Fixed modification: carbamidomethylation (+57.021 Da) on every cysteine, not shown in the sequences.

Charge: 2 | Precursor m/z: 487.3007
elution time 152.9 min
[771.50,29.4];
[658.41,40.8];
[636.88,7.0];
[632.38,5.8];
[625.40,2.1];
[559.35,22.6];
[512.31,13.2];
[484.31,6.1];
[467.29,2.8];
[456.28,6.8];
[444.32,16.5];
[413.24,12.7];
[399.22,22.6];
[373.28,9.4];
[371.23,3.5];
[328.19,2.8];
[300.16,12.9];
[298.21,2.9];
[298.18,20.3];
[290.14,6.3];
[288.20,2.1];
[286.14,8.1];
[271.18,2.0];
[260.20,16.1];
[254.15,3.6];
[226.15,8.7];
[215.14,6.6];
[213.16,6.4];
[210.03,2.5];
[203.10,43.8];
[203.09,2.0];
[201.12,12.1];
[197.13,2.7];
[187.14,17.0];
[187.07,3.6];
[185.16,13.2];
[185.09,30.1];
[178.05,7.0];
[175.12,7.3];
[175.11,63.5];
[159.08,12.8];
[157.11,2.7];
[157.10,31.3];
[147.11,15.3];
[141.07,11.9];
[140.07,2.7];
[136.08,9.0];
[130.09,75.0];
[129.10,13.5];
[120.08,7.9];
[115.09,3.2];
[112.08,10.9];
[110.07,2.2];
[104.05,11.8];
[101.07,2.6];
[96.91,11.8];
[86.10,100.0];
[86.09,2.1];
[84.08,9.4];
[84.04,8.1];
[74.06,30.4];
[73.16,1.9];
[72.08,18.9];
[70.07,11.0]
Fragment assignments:
imm V	72.08
a1	74.06
imm K-NH3	84.08
imm L/I	86.10
y1-H2O	129.10
y1-NH3	130.09
y1	147.11
int DA-CO	159.08
a2	175.11
b2-H2O	185.09
int LV-CO	185.16
int DA	187.07
int TL-CO	187.14
int TL-H2O	197.13
b2	203.10
int LV	213.16
int TL	215.14
y2	260.20
int VDA	286.14
b3-H2O	298.18
int DAL	300.16
int LVD	328.19
y3	373.28
int LVDA	399.22
int DALL	413.24
y4	444.32
y5	559.35
y6	658.41
y7	771.50
Match: TTLVDALLK, probability 99%
Molecular formula: C44H80N10O14
Monoisotopic mass: 972.5855 Da
Precursor mass error: +1.3 ppm
Explained intensity: 74%
Bond coverage: 7 of 8
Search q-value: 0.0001
Neutral mass: 972.587 Da
Residues the ladder does not order: none

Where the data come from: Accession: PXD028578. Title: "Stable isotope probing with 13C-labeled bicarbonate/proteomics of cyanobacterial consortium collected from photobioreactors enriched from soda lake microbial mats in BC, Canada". The sample: organism: cyanobacterial consortium (Candidatus Phormidium alkaliphilum with heterotrophic bacteria); material: cell pellet; treatment: 13C-bicarbonate (2% 13C); setting: stirred photobioreactor, 16:8 h light:dark. Enzymatic digestion was performed using trypsin. Data were collected with HCD fragmentation on Q Exactive.